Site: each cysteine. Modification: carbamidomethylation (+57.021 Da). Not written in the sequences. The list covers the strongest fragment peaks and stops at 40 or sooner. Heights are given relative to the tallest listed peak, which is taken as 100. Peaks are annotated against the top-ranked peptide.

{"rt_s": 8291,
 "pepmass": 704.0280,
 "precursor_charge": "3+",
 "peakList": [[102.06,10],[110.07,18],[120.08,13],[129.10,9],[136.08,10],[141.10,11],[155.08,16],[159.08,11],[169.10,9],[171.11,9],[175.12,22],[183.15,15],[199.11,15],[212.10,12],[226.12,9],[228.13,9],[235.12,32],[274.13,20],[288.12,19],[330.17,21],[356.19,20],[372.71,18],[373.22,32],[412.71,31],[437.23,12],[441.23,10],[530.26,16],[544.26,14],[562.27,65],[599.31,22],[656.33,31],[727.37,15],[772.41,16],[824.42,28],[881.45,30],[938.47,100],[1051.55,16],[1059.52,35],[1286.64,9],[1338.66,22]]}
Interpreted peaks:
y1+	175.12
y3+	373.22
y5+	599.31
y6+	656.33
y7+	727.37
y8+	824.42
y8++	412.71
y9+	881.45
y9++	441.23
y10+	938.47
y11+	1051.55
y14+	1338.66
b2+	235.12
b6+	562.27
b7++	330.17
b8+	772.41
b9++	437.23
b11+	1059.52
b11++	530.26
b14+	1286.64
y3-NH3+	356.19
b3-H2O+	274.13
b6-H2O+	544.26
internal-PA-CO	141.10
internal-PG	155.08
internal-TG	159.08
internal-PA	169.10
internal-IG	171.11
internal-PT	199.11
internal-NP	212.10
internal-GPA	226.12
internal-IGG	228.13
internal-TGE	288.12
imm E	102.06
imm H	110.07
Hits:
1) HPGGVNPITGEIGGPAGPEPTR, confident, 99%
Modified residues: none | Bond coverage: 14 of 21 | Protein: Succinate dehydrogenase assembly factor 4, mitochondrial (Bm6139, A0A0I9N7F4) | Protein positions: 118-139 | Species: Brugia malayi | Order taken from the database: H1-P2, G3-N6, G10-E11, P18-E19, P20-T21

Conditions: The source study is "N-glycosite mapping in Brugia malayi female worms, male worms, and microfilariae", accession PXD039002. Biological source: Brugia malayi. Sample details: material: whole worms; time: adult male; treatment: PNGase F deglycosylation in 18O water; extract: total tryptic peptides (no enrichment). The proteins underwent trypsin digestion. MS instrument: Q Exactive.